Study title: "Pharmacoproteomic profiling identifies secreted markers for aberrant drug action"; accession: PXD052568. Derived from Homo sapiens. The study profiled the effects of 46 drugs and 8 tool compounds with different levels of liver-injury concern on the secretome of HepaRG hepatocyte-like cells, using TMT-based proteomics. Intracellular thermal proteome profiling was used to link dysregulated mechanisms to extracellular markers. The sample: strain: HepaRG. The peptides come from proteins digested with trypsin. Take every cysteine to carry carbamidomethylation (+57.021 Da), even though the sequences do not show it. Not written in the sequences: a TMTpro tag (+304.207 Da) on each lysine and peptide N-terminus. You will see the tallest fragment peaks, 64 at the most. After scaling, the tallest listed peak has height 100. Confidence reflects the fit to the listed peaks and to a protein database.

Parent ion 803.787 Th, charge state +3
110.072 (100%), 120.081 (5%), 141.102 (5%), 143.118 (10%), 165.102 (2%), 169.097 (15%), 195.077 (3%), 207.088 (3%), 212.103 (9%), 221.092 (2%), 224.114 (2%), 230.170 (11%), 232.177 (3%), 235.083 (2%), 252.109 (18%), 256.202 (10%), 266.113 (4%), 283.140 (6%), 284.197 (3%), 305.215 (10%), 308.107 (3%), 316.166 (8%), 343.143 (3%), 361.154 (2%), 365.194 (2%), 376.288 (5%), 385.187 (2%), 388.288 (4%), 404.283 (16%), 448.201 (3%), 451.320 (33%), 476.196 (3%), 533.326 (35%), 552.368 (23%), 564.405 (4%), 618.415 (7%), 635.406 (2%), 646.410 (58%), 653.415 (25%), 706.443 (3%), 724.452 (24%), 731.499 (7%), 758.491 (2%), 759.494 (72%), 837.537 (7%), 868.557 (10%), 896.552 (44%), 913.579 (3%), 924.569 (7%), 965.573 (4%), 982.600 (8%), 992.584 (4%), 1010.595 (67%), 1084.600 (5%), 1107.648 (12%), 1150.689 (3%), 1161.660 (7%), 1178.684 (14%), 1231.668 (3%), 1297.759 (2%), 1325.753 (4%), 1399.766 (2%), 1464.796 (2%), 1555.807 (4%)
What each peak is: 451.32 = y1, 552.37 = y2, 653.42 = y3, 724.45 = y4, 837.54 = y5, 924.57 = y6, 1084.60 = y7, 1231.67 = y8, 1399.77 = y10, 404.28 = b1, 533.33 = b2, 646.41 = b3, 759.49 = b4, 896.55 = b5, 1010.60 = b6, 1107.65 = b7, 1178.68 = b8, 1325.75 = b9, 635.41 = y3-18, 706.44 = y4-18, 992.58 = b6-18, 1161.66 = b8-17, 376.29 = a1, 618.42 = a3, 731.50 = a4, 868.56 = a5, 982.60 = a6, 1150.69 = a8, 1297.76 = a9, 141.10 = internal PA-28, 169.10 = internal PA, 212.10 = internal NP, 224.11 = internal HN-28, 252.11 = internal HN, 283.14 = internal NPA, 308.11 = internal FC, 316.17 = internal PAF, 343.14 = internal CSL-18, 361.15 = internal CSL, 365.19 = internal LHN, 476.20 = internal PAFC, 110.07 = immonium H, 120.08 = immonium F, 305.22 = tag ion
Best match: VELLHNPAFCSLATTK
Confidence in the match: 0.99
Bonds covered: 15 of 15
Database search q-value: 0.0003
Species: Homo sapiens
Measured neutral mass: 2408.339 Da
Stretches of unproven order: none